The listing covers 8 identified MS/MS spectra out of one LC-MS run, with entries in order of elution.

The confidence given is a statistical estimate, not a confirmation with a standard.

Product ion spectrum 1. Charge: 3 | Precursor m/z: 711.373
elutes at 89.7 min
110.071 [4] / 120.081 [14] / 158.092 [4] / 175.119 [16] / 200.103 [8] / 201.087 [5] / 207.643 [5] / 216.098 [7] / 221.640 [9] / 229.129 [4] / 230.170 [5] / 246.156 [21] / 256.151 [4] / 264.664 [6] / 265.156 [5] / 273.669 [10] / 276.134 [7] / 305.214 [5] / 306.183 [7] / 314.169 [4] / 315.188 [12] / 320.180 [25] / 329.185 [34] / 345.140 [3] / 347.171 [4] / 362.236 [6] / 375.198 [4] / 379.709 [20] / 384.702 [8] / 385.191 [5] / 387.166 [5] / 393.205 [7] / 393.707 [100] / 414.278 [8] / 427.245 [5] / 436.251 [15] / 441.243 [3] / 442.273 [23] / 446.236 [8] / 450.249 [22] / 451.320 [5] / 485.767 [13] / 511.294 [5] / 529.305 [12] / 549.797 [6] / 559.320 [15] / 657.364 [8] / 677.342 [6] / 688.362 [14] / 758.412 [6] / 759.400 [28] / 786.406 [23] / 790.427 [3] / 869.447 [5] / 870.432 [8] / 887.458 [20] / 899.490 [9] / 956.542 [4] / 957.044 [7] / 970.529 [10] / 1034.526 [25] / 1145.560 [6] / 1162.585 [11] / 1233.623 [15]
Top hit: [TMTpro]-HSQEIAQFQAELAEAR - near certain
Mods: a TMTpro tag on the N-terminus | Molecular formula: C86[13C]7H147N25[15N]2O30 | Bond coverage: 15 of 15 | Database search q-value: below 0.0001 | Organism: Homo sapiens | Measured neutral mass: 2131.097 Da | Residues the ladder does not order: none
Assigned peaks: y1 (175.119), y2 (246.156), y3 (375.198), y4 (446.236), y5 (559.320), y6 (688.362), y7 (759.400), y8 (887.458), y9 (1034.526), y10 (1162.585), y11 (1233.623), b1 (442.273), b1^2 (221.640), b2 (529.305), b2^2 (265.156), b3 (657.364), b3^2 (329.185), b4 (786.406), b4^2 (393.707), b5 (899.490), b5^2 (450.249), b6 (970.529), b6^2 (485.767), b7^2 (549.797), y1-NH3 (158.092), y2-NH3 (229.129), y8-H2O (869.447), y8-NH3 (870.432), y10-NH3 (1145.560), b2-H2O (511.294), b2-H2O^2 (256.151), b3-H2O^2 (320.180), b4-H2O^2 (384.702), b4-NH3^2 (385.191), b5-H2O^2 (441.243), a1 (414.278), a4 (758.412), int AQ (200.103), int AE (201.087), int SQ (216.098), int QF (276.134), int EIA (314.169), int SQE (345.140), int AQF (347.171), Imm-H (110.071), Imm-F (120.081), whole tag (305.214)

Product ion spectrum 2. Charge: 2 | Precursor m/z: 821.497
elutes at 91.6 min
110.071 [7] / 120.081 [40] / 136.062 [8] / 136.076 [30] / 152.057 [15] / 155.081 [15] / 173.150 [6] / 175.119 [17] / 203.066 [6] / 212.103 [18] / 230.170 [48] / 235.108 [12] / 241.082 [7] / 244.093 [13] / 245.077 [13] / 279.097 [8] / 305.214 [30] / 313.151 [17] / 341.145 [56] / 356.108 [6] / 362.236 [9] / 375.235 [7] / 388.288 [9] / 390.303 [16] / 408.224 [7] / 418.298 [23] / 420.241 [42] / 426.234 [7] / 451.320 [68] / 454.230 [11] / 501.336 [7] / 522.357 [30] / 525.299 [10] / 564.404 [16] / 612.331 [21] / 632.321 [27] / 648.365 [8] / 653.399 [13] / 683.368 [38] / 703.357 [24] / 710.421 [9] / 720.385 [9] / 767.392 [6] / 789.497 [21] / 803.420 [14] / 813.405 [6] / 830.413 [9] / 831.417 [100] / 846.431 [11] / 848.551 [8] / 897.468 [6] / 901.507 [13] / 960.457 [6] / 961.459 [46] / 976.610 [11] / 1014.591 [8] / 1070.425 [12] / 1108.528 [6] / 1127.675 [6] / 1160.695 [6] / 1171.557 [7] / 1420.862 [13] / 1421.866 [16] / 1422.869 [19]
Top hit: [TMTpro]-LM[Oxidation]TGAGNILK[TMTpro] - very likely
Mods: a TMTpro tag on the N-terminus, oxidation on M2 and a TMTpro tag on K10 | Molecular formula: C60[13C]14H130N14[15N]4O20S | Bond coverage: 5 of 9 | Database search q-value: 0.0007 | Organism: Homo sapiens | Measured neutral mass: 1640.979 Da | Residues the ladder does not order: M2-T3, G4-A5, G6-I8
Assigned peaks: y1 (451.320), y2 (564.404), y5 (848.551), y7 (976.610), b1 (418.298), y9-CH4SO (1160.695), b2-CH4SO (501.336), b3-H2O (648.365), b7-CH4SO (901.507), b8-CH4SO (1014.591), b9-CH4SO (1127.675), a1 (390.303), prec-CH4SO^2 (789.497), whole tag (305.214)

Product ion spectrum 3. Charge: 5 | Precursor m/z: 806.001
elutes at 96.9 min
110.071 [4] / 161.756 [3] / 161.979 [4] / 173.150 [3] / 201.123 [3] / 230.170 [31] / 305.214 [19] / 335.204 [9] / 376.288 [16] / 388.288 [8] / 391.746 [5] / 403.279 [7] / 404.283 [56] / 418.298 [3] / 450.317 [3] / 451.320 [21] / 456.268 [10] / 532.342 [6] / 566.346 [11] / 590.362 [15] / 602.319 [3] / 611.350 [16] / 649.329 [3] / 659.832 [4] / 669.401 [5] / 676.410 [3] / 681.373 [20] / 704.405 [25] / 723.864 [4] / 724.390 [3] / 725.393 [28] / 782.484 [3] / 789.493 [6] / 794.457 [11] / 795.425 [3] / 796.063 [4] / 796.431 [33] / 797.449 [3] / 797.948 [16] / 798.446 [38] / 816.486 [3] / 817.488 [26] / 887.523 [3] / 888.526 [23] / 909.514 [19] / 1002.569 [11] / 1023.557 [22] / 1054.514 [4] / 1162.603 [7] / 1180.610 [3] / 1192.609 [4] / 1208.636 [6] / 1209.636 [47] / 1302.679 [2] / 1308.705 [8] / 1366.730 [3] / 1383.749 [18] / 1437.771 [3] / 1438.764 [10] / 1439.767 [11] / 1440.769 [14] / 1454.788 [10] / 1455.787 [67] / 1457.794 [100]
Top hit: [TMTpro]-INHLEYEDQYK[TMTpro]DDNFGEGNDGGILDDK[TMTpro] - very likely
Mods: a TMTpro tag on the N-terminus, a TMTpro tag on K11 and a TMTpro tag on K27 | Molecular formula: C157[13C]21H268N38[15N]6O61 | Bond coverage: 13 of 26 | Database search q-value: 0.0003 | Organism: Homo sapiens | Measured neutral mass: 4024.969 Da | Residues the ladder does not order: Y6-E7, Y10-N14, F15-I23
Assigned peaks: y1 (451.320), y2 (566.346), y3 (681.373), y4 (794.457), b1 (418.298), b2 (532.342), b3 (669.401), b3^2 (335.204), b4 (782.484), b4^2 (391.746), b5^2 (456.268), b7^2 (602.319), b8^2 (659.832), b9^2 (723.864), b14^3 (796.063), Imm-H (110.071), whole tag (305.214)
Probably mixed in: [TMTpro]-VWNLANC[Carbamidomethyl]K[TMTpro] (2+), giving b2 (590.362), y2 (611.350), b3 (704.405), y3 (725.393), y4 (796.431), b4 (817.488), b5 (888.526), y5 (909.514), b6 (1002.569), y6 (1023.557), b7 (1162.603), y7 (1209.636)

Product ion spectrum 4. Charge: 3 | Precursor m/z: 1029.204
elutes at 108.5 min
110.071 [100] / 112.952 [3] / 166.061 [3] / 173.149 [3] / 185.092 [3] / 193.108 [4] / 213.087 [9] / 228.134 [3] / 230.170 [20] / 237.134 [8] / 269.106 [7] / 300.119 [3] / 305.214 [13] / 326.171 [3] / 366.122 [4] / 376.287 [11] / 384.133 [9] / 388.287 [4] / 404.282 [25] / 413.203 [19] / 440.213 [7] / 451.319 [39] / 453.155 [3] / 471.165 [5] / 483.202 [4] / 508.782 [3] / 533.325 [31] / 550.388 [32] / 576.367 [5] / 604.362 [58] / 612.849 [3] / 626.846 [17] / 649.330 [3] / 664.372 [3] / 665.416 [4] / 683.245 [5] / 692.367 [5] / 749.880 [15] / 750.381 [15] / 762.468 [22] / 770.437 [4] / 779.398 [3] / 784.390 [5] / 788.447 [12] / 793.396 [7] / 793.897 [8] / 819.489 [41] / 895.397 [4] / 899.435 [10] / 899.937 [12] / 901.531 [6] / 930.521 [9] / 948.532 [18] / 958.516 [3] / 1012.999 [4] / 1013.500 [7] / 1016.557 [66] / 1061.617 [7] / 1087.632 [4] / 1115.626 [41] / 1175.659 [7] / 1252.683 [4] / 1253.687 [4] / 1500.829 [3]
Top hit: [TMTpro]-VEAPSLDVHMDSPDINIEGPDVK[TMTpro] - near certain
Mods: a TMTpro tag on the N-terminus and a TMTpro tag on K23 | Molecular formula: C122[13C]14H219N29[15N]4O45S | Bond coverage: 20 of 22 | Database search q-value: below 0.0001 | Organism: Homo sapiens | Measured neutral mass: 3084.590 Da | Residues the ladder does not order: P4-S5, P13-D14
Assigned peaks: y1 (451.319), y2 (550.388), y3 (665.416), y4 (762.468), y5 (819.489), y6 (948.532), y7 (1061.617), y8 (1175.659), y11 (1500.829), b1 (404.282), b2 (533.325), b3 (604.362), b5 (788.447), b6 (901.531), b7 (1016.557), b8 (1115.626), b9 (1252.683), b9^2 (626.846), b10^2 (692.367), b11^2 (749.880), b12^2 (793.396), b14^2 (899.435), b16^2 (1012.999), y6-H2O (930.521), b5-H2O (770.437), b12-H2O^2 (784.390), a1 (376.287), a3 (576.367), a8 (1087.632), int PS (185.092), int PD (213.087), int IN (228.134), int VH (237.134), int HM (269.106), int DSP (300.119), int PDI (326.171), int HMD (384.133), int PSLD (413.203), int PDIN (440.213), int HMDS (471.165), int DVHM (483.202), int PSLDVH (649.330), Imm-H (110.071), whole tag (305.214), b11^2 isotope (750.381), b12^2 isotope (793.897), b14^2 isotope (899.937), b16^2 isotope (1013.500), b9 isotope (1253.687)

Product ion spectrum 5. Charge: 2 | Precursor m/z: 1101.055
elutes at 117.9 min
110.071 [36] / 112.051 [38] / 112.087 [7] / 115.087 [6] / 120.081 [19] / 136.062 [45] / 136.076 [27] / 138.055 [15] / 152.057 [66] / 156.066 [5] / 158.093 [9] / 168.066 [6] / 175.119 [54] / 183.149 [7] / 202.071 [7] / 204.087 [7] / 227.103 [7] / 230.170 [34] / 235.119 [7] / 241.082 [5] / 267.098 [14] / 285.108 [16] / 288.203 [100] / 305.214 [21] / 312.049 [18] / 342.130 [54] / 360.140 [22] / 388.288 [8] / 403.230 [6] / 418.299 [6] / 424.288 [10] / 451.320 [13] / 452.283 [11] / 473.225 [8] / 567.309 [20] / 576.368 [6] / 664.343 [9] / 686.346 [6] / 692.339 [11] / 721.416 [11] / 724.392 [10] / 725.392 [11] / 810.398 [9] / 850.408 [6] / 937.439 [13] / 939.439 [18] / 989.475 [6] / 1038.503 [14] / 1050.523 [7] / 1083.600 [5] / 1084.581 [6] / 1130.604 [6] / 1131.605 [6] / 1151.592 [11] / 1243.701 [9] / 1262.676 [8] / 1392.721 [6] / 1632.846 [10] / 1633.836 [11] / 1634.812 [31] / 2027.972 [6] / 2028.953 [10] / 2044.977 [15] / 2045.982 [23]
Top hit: [TMTpro]-FDGGEEVLISGEFNDLR - near certain
Mods: a TMTpro tag on the N-terminus | Molecular formula: C91[13C]7H150N22[15N]2O33 | Bond coverage: 12 of 16 | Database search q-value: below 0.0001 | Organism: Homo sapiens | Measured neutral mass: 2200.095 Da | Residues the ladder does not order: G3-E5, G11-E12, F13-N14
Assigned peaks: y1 (175.119), y2 (288.203), y3 (403.230), y5 (664.343), y7 (850.408), y8 (937.439), y9 (1050.523), y11 (1262.676), y15 (1634.812), b1 (452.283), b2 (567.309), b5 (810.398), b6 (939.439), b7 (1038.503), b8 (1151.592), y1-NH3 (158.093), a1 (424.288), Imm-R-NH3 (112.087), Imm-F (120.081), whole tag (305.214)

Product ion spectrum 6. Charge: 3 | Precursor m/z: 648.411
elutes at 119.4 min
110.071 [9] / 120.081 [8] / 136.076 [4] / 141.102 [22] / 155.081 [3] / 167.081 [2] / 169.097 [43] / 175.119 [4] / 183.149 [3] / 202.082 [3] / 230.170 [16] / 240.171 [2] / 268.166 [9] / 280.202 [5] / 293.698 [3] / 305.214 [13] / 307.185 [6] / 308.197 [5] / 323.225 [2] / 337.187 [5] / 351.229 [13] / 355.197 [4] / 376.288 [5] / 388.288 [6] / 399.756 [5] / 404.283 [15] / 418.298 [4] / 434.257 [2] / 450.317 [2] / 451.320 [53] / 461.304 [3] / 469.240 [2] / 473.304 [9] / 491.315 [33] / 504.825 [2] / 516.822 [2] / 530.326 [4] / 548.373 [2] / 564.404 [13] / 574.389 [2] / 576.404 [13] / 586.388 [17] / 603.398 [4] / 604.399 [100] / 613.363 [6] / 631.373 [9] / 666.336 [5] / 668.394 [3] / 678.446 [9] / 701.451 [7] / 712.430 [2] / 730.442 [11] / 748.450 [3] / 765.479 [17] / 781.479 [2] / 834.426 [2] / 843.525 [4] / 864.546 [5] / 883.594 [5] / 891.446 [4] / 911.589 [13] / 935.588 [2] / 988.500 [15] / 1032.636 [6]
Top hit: [TMTpro]-VSLPPIPAVSNIK[TMTpro] - near certain
Mods: a TMTpro tag on the N-terminus and a TMTpro tag on K13 | Molecular formula: C78[13C]14H157N17[15N]4O23 | Bond coverage: 11 of 12 | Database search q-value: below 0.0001 | Organism: Homo sapiens | Measured neutral mass: 1942.211 Da | Residues the ladder does not order: P5-I6
Assigned peaks: y1 (451.320), y2 (564.404), y3 (678.446), y4 (765.479), y5 (864.546), y6 (935.588), y7 (1032.636), y7^2 (516.822), b1 (404.283), b2 (491.315), b3 (604.399), b4 (701.451), b6 (911.589), y4-NH3 (748.450), b2-H2O (473.304), b3-H2O (586.388), a1 (376.288), a3 (576.404), a6 (883.594), int PA-CO (141.102), int PA (169.097), int SN (202.082), int PAV (268.166), int LPP (308.197), int PAVS (355.197), int PAVSN (469.240), whole tag (305.214)

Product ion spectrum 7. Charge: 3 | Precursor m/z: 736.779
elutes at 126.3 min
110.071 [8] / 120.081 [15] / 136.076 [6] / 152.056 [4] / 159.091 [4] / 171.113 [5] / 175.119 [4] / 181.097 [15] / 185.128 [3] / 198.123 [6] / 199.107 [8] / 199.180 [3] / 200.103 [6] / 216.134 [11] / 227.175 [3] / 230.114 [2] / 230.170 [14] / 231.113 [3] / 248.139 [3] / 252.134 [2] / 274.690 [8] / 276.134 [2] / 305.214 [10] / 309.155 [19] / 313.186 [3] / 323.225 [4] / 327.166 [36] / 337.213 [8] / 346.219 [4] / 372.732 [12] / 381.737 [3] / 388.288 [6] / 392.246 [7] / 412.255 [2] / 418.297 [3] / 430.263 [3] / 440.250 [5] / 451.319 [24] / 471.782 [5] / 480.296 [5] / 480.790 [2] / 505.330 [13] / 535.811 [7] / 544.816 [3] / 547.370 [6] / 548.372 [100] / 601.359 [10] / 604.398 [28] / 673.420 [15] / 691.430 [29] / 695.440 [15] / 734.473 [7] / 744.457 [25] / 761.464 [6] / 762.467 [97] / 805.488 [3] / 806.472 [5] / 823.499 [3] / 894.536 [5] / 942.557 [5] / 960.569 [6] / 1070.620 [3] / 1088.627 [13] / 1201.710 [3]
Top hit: [TMTpro]-SLVSAPTQILAQFPK[TMTpro] - near certain
Mods: a TMTpro tag on the N-terminus and a TMTpro tag on K15 | Molecular formula: C90[13C]14H172N20[15N]4O27 | Bond coverage: 13 of 14 | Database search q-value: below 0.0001 | Organism: Homo sapiens | Measured neutral mass: 2207.315 Da | Residues the ladder does not order: P6-T7
Assigned peaks: y1 (451.319), y2 (548.372), y2^2 (274.690), y3 (695.440), y4 (823.499), y4^2 (412.255), y5 (894.536), b1 (392.246), b2 (505.330), b3 (604.398), b4 (691.430), b5 (762.467), b7 (960.569), b8 (1088.627), b9 (1201.710), y4-H2O (805.488), y4-NH3 (806.472), b4-H2O (673.420), b5-H2O (744.457), b7-H2O (942.557), b8-H2O (1070.620), a5 (734.473), int PT-CO (171.113), int PT-H2O (181.097), int LA (185.128), int PT (199.107), int IL-CO (199.180), int AQ (200.103), int IL (227.175), int TQ (230.114), int QF-CO (248.139), int QF (276.134), int PTQ-H2O (309.155), int LAQ (313.186), int PTQ (327.166), int PTQI (440.250), Imm-F (120.081), whole tag (305.214)

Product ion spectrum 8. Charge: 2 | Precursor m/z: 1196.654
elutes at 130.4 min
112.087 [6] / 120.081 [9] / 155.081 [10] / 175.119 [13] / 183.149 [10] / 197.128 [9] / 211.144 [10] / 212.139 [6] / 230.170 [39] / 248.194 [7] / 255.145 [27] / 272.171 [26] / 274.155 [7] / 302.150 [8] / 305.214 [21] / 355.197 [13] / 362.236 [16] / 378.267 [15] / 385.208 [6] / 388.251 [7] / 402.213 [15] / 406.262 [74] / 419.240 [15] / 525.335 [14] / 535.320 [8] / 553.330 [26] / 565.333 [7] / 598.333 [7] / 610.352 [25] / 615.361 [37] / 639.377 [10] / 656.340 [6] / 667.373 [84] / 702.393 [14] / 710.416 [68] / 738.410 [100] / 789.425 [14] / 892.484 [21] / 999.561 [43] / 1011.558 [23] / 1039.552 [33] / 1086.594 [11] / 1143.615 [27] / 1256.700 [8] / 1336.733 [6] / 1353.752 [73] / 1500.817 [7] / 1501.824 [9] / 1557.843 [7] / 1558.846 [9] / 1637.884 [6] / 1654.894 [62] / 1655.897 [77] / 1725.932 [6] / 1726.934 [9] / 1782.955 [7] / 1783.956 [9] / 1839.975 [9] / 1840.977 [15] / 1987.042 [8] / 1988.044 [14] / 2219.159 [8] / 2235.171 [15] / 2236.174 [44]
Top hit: [TMTpro]-TFGGAPGFPLGSPLSSPVFPR - near certain
Mods: a TMTpro tag on the N-terminus | Molecular formula: C107[13C]7H171N25[15N]2O29 | Bond coverage: 18 of 20 | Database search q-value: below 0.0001 | Organism: Homo sapiens | Measured neutral mass: 2391.293 Da | Residues the ladder does not order: P13-L14, P17-V18
Assigned peaks: y1 (175.119), y2 (272.171), y3 (419.240), y5 (615.361), y6 (702.393), y7 (789.425), y9 (999.561), y10 (1086.594), y11 (1143.615), y12 (1256.700), y13 (1353.752), y14 (1500.817), y15 (1557.843), y16 (1654.894), y17 (1725.932), y18 (1782.955), y19 (1839.975), y20 (1987.042), b1 (406.262), b2 (553.330), b3 (610.352), b4 (667.373), b5 (738.410), b7 (892.484), b8 (1039.552), y2-NH3 (255.145), y3-NH3 (402.213), y5-NH3 (598.333), y13-NH3 (1336.733), b2-H2O (535.320), a1 (378.267), a2 (525.335), a4 (639.377), a5 (710.416), a8 (1011.558), int PG (155.081), int PL-CO (183.149), int PV (197.128), int PL (211.144), int PGF (302.150), int PLGS (355.197), int SPLS (385.208), int PLGSPL (565.333), Imm-R-NH3 (112.087), Imm-F (120.081), whole tag (305.214), y14 isotope (1501.824), y15 isotope (1558.846), y16 isotope (1655.897), y17 isotope (1726.934), y18 isotope (1783.956), y19 isotope (1840.977), y20 isotope (1988.044)

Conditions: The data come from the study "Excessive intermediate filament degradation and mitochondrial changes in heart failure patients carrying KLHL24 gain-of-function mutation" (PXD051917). Sample from Homo sapiens. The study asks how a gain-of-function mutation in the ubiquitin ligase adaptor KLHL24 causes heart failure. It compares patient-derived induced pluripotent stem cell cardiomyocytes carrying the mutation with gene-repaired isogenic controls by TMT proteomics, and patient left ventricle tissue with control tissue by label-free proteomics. Digestion protease: trypsin. Instrument used: Orbitrap Exploris 480. Fragmentation used: HCD.